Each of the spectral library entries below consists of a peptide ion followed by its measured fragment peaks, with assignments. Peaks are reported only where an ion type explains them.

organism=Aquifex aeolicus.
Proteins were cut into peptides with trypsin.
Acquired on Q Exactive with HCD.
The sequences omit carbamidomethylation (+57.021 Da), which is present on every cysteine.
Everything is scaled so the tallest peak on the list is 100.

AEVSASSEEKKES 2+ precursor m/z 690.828
peak 173.092 I=29 = a(2)
peak 187.107 I=13 = int. VS
peak 201.087 I=100 = b(2)
peak 217.082 I=14 = y(2)-H2O
peak 300.155 I=17 = b(3)
peak 363.188 I=14 = y(3)
peak 387.186 I=13 = b(4)
peak 497.740 I=11 = y(9)++
peak 541.257 I=12 = y(10)++
peak 590.789 I=21 = y(11)++
peak 591.289 I=24 = y(11)++ iso1
peak 602.313 I=11 = y(5)-H2O
peak 620.330 I=12 = y(5)
peak 836.390 I=20 = y(7)
peak 923.428 I=35 = y(8)
peak 976.453 I=20 = y(9)-H2O
peak 994.464 I=28 = y(9)
peak 1081.499 I=66 = y(10)
peak 1180.565 I=19 = y(11)
Confidence in the match: 0.99

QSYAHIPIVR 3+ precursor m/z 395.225
peak 175.119 I=14 = y(1)
peak 183.150 I=6 = int. IP-CO
peak 199.071 I=3 = b(2)-NH3
peak 209.103 I=11 = int. AH
peak 211.144 I=6 = int. IP
peak 223.155 I=5 = int. HI-CO
peak 242.666 I=19 = y(4)++
peak 251.149 I=4 = int. HI
peak 257.161 I=5 = y(2)-NH3
peak 274.187 I=10 = y(2)
peak 285.127 I=10 = b(5)-H2O++
peak 322.187 I=5 = int. AHI
peak 367.737 I=7 = y(6)++
peak 372.167 I=8 = int. YAH
peak 387.271 I=12 = y(3)
peak 403.255 I=7 = y(7)++
peak 432.187 I=11 = b(4)-H2O
peak 459.199 I=3 = int. SYAH
peak 467.299 I=5 = y(4)-NH3
peak 484.324 I=100 = y(4)
peak 484.788 I=3 = y(8)++
peak 569.247 I=14 = b(5)-H2O
peak 570.233 I=13 = b(5)-NH3
peak 587.256 I=6 = b(5)
peak 597.409 I=14 = y(5)
peak 683.318 I=5 = b(6)-NH3
peak 734.466 I=5 = y(6)
peak 805.504 I=3 = y(7)
Confidence in the match: 0.99

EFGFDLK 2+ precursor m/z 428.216
peak 242.186 I=6 = y(2)-H2O
peak 249.123 I=30 = a(2)
peak 259.108 I=33 = b(2)-H2O
peak 260.197 I=64 = y(2)
peak 261.650 I=3 = y(4)++
peak 320.124 I=46 = int. GFD
peak 358.197 I=3 = y(3)-NH3
peak 375.224 I=40 = y(3)
peak 433.208 I=6 = int. GFDL
peak 467.191 I=6 = int. FGFD
peak 522.293 I=16 = y(4)
peak 561.301 I=3 = y(5)-H2O
peak 579.314 I=100 = y(5)
peak 726.384 I=6 = y(6)
Confidence in the match: 0.99

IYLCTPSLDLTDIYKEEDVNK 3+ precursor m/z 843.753
peak 249.159 I=100 = a(2)
peak 261.156 I=22 = y(2)
peak 262.085 I=10 = int. CT
peak 274.121 I=15 = int. LC
peak 277.154 I=97 = b(2)
peak 360.224 I=17 = y(3)
peak 390.239 I=15 = b(3)
peak 413.201 I=18 = int. PSLD
peak 733.337 I=11 = y(6)
peak 861.437 I=15 = y(7)
peak 891.448 I=11 = y(15)++
peak 930.964 I=11 = y(16)-H2O++
peak 939.968 I=87 = y(16)++
peak 981.990 I=10 = y(17)-NH3++
peak 990.491 I=35 = y(17)++
peak 1024.490 I=18 = y(8)
peak 1070.505 I=20 = y(18)++
peak 1127.054 I=24 = y(19)++
peak 1137.578 I=10 = y(9)
peak 1252.605 I=11 = y(10)
peak 1353.659 I=18 = y(11)
peak 1466.740 I=13 = y(12)
peak 1581.753 I=13 = y(13)
peak 1878.916 I=14 = y(16)
Confidence in the match: 0.99

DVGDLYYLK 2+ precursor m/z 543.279
peak 187.108 I=100 = a(2)
peak 215.103 I=14 = b(2)
peak 260.197 I=7 = y(2)
peak 277.154 I=2 = int. LY
peak 286.139 I=6 = int. GDL
peak 327.133 I=2 = int. YY
peak 423.261 I=9 = y(3)
peak 440.217 I=3 = int. LYY
peak 449.201 I=6 = int. GDLY
peak 586.326 I=6 = y(4)
peak 699.408 I=8 = y(5)
peak 814.431 I=3 = y(6)
peak 871.455 I=43 = y(7)
Confidence in the match: 0.99